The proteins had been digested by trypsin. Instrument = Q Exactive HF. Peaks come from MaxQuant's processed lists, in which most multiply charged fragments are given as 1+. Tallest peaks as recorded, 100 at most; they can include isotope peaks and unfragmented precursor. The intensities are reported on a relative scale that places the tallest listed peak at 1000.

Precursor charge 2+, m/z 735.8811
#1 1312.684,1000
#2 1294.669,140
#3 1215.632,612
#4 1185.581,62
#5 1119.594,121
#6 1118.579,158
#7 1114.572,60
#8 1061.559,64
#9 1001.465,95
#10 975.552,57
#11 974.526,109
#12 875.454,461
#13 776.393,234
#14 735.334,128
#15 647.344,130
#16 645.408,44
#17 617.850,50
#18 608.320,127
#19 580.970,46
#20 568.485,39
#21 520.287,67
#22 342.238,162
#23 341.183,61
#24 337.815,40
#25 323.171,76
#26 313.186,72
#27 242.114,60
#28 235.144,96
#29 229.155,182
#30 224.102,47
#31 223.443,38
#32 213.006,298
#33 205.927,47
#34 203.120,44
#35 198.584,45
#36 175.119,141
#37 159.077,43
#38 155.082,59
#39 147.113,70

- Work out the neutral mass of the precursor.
  In daltons, 1469.748, from (m/z − 1.00728) × 2.

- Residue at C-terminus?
  R, arginine.

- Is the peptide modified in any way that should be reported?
  No.

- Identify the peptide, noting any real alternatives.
  SAPPGSVVEASSNLR (prob. 99%)

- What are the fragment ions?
  internal-PG = 155.082, b2 = 159.077, y1 = 175.119, internal-PGS-H2O = 224.102, internal-PGS = 242.114, internal-APPG = 323.171, internal-PGSV = 341.183, y12++ = 608.320, y6 = 647.344, y7 = 776.393, y8 = 875.454, y9 = 974.526, y10 = 1061.559, y11 = 1118.579, y12 = 1215.632, y13-H2O = 1294.669, y13 = 1312.684

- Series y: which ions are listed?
  y1, y6, y7, y8, y9, y10, y11, y12 and y13.